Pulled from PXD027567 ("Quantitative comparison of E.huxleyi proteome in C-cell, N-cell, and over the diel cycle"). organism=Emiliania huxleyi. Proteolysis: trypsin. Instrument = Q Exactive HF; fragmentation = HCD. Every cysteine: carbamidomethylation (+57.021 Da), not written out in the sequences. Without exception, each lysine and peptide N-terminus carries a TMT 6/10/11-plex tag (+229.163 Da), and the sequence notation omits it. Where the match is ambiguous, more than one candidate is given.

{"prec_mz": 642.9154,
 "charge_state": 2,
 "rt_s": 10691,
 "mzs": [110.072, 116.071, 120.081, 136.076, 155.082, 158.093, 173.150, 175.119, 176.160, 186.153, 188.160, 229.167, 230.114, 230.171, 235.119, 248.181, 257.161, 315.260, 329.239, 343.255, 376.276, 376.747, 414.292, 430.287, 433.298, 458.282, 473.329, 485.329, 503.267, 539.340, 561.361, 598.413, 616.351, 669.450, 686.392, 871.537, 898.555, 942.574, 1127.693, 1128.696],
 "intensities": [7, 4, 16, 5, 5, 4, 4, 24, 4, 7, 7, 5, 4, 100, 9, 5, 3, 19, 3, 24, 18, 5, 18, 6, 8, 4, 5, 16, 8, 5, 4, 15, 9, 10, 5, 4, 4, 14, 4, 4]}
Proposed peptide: IAALATQLVR, 99%
Mods: only the fixed ones
Molecular formula: C55[13C]4H106N15[15N]O15
Theoretical neutral mass: 1283.8128 Da
Precursor mass error: +2.7 ppm
Share of listed intensity explained: 60%
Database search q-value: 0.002
Observed mass: 1283.816 Da
Order not fixed by the main ion series: T6-Q7, L8-V9
Fragment assignments: 175.119 is y1, 871.537 is y8, 942.574 is y9, 343.255 is b1, 414.292 is b2, 485.329 is b3, 598.413 is b4, 669.450 is b5, 898.555 is b7, 158.093 is y1-NH3, 257.161 is y2-NH3, 315.260 is a1, 230.171 is intact tag